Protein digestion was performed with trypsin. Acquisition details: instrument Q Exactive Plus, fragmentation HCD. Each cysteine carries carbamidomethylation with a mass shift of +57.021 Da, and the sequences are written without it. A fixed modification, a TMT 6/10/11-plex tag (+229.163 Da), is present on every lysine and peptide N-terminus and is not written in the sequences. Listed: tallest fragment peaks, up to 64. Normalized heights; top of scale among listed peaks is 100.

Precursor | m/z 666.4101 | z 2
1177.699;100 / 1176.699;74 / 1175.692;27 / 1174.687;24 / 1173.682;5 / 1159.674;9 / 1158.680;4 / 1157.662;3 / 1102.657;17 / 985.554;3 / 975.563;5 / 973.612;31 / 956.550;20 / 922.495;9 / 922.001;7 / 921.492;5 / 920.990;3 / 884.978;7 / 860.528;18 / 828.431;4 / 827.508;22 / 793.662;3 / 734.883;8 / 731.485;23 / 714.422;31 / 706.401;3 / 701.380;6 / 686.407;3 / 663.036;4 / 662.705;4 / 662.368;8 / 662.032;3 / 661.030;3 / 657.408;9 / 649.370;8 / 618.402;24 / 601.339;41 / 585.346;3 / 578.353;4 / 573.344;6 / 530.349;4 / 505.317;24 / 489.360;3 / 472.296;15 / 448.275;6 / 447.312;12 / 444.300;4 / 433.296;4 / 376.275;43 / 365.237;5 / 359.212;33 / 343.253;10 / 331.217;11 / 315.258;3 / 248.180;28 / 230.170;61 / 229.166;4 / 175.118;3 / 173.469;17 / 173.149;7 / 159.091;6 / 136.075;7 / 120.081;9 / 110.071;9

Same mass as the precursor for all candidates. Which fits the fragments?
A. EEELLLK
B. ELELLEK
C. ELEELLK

Choice B (ELELLEK).

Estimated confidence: 99%
Fragment matches:
- 230.17: intact tag
- 376.28: y1
- 601.34: b3
- 359.21: b1
- 714.42: b4
- 973.61: y6
- 618.40: y3
- 505.32: y2
- 731.49: y4
- 827.51: b5
- 956.55: b6
- 860.53: y5
- 472.30: b2
- 331.22: a1
- 657.41: p-H2O++
- 573.34: a3
- 444.30: a2